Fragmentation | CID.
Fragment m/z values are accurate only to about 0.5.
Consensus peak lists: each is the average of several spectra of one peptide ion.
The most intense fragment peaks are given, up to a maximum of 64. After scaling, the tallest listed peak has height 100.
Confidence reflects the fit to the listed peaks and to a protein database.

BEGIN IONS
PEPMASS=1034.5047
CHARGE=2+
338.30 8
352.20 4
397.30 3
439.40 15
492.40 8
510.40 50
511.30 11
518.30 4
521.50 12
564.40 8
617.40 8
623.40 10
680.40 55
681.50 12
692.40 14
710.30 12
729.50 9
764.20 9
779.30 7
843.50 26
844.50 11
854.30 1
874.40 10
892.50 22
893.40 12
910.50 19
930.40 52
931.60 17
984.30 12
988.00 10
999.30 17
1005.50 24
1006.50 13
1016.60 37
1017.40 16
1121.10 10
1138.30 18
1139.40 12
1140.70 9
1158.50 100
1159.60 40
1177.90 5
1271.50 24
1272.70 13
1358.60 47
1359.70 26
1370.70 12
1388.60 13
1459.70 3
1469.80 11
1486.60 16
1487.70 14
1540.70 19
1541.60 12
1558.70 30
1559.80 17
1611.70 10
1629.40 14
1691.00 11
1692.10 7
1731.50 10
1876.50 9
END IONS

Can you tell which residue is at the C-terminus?
Residue: arginine (R).

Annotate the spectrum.
338.30 y2 +YR
439.40 y3 +T
510.40 y4 +A
623.40 y5 +I
680.40 y6 +G
843.50 y7 +Y
930.40 y8 +S
1158.50 y10 +ID
1271.50 y11 +I
1358.60 y12 +S
1486.60 y13 +Q
1691.00 y15 +GF
710.30 b6
1138.30 b10
1388.60 b12 +SY
1558.70 b14 +GI
492.40 y4-H2O
692.40 b6-H2O
779.30 b7-H2O
892.50 b8-H2O
1005.50 b9-H2O
1370.70 b12-H2O
1540.70 b14-H2O
1611.70 b15-H2O
910.50 b8 or y16++
511.30 y4 isotope
681.50 y6 isotope
844.50 y7 isotope
931.60 y8 isotope
1139.40 b10 isotope
1159.60 y10 isotope
1272.70 y11 isotope
1359.70 y12 isotope
1487.70 y13 isotope
1541.60 b14-H2O isotope
1559.80 b14 isotope
1692.10 y15 isotope

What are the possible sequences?
1. FTEGFQSIIDSYGIATYR (prob. 0.99)